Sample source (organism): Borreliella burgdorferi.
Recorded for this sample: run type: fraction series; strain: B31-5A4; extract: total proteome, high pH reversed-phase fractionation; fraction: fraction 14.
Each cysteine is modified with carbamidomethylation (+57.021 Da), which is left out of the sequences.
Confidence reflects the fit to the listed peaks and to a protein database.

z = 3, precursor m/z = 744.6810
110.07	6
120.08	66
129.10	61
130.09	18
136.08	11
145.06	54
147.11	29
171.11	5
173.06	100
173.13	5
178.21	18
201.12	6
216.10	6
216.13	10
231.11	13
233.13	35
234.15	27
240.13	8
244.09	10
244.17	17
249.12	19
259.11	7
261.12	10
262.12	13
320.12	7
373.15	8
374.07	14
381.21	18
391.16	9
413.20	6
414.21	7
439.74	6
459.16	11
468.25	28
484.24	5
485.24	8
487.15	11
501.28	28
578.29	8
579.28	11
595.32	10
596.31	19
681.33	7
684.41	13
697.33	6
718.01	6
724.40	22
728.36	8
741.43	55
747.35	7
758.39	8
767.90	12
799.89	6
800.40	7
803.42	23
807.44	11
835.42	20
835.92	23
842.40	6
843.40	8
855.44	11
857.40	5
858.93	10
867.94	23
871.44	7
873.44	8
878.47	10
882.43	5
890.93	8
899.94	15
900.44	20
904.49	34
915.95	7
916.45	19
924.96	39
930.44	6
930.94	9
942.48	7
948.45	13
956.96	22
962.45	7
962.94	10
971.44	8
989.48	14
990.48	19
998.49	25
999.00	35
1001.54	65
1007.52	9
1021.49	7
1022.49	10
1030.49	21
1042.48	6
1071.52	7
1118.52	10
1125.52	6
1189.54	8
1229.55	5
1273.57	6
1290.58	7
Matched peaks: 147.11 (y(1) +K), 234.15 (y(2) +S), 381.21 (y(3) +F), 468.25 (y(4) +S), 596.31 (y(5) +Q), 724.40 (y(6) +K), 871.44 (y(7) +M[Oxidation]), 942.48 (y(8) +A), 1071.52 (y(9) +E), 835.42 (y(14) 2+), 899.94 (y(15) 2+ +E), 956.96 (y(16) 2+ +N), 1030.49 (y(17) 2+ +F), 129.10 (y(1)-H2O), 130.09 (y(1)-NH3), 216.13 (y(2)-H2O), 578.29 (y(5)-H2O), 579.28 (y(5)-NH3), 807.44 (y(7)-CH4SO), 878.47 (y(8)-CH4SO), 1007.52 (y(9)-CH4SO), 803.42 (y(14)-CH4SO 2+), 867.94 (y(15)-CH4SO 2+), 890.93 (y(15)-H2O 2+), 924.96 (y(16)-CH4SO 2+), 948.45 (y(16)-NH3 2+), 998.49 (y(17)-CH4SO 2+), 1021.49 (y(17)-H2O 2+), 373.15 (FNE-H2O internal), 391.16 (FNE internal), 120.08 (F immonium), 835.92 (y(14) 2+ isotope), 900.44 (y(15) 2+ isotope), 999.00 (y(17)-CH4SO 2+ isotope)
Top hit: [Acetyl]-EFNEAERLEEAM[Oxidation]KQSFSK as its M+1 isotope (0.90)
Formula: C95H147N25O35S
Matched intensity: 43%